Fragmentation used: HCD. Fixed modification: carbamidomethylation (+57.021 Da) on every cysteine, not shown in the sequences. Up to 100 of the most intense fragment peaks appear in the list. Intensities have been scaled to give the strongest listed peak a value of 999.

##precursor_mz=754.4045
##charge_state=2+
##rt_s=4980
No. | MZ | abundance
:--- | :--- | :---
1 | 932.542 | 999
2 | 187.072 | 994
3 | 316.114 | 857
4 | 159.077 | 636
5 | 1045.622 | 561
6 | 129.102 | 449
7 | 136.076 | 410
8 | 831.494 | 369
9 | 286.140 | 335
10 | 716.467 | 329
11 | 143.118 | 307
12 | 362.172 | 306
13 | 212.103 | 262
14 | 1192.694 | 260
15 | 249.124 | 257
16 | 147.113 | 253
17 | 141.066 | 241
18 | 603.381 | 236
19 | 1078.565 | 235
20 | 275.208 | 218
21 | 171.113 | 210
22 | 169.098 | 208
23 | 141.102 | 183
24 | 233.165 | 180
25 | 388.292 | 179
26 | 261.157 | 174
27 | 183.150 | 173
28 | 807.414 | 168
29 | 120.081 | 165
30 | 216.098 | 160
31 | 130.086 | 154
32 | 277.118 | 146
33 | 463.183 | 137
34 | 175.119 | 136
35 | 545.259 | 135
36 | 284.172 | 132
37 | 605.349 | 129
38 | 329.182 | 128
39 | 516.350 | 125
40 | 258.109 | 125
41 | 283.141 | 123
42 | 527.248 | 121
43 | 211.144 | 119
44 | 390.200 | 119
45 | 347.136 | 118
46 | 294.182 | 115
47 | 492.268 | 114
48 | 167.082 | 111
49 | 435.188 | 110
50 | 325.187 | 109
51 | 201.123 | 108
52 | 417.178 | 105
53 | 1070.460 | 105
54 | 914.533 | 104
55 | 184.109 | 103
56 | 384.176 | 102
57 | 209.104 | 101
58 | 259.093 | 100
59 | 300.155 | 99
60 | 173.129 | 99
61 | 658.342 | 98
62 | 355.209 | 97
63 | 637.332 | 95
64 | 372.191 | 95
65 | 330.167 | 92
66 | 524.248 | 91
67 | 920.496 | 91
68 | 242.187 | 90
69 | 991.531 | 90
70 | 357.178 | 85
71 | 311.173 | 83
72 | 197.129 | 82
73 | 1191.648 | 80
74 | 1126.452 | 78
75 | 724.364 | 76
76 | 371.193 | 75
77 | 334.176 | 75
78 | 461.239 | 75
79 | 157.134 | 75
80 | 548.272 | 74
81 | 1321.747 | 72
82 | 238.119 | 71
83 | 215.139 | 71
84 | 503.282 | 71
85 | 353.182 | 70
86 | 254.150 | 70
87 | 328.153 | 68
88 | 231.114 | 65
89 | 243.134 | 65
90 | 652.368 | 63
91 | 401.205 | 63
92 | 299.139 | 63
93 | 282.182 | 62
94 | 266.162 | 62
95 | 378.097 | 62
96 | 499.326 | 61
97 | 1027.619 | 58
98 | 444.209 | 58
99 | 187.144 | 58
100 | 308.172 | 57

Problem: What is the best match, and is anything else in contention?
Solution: GEEFLTDLSQLKK, probability 99%

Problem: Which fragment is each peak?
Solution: 120.081 imm(F) | 129.102 y1-H2O | 130.086 y1-NH3 | 147.113 y1 | 159.077 a2 | 173.129 internal LS-CO | 187.072 b2 | 187.144 internal LT-CO | 197.129 internal LT-H2O | 201.123 internal LS | 215.139 internal LT | 216.098 internal SQ | 242.187 internal LK | 249.124 internal EF-CO | 259.093 internal EE | 275.208 y2 | 277.118 internal EF | 311.173 internal LSQ-H2O | 316.114 b3 | 329.182 internal LSQ | 330.167 internal LTD | 372.191 internal EFL-H2O | 388.292 y3 | 390.200 internal EFL | 435.188 a4 | 444.209 internal DLSQ | 463.183 b4 | 499.326 y4-NH3 | 516.350 y4 | 603.381 y5 | 652.368 y11-H2O^2 | 716.467 y6 | 831.494 y7 | 914.533 y8-H2O | 932.542 y8 | 1027.619 y9-H2O | 1045.622 y9 | 1192.694 y10 | 1321.747 y11

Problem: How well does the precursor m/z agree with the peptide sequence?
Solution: From the calculated m/z, 754.4038, an error of +1.0 ppm follows.

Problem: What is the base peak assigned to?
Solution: The peak at m/z 932.542 is y8: the last 8 residues (TDLSQLKK), charge 1+.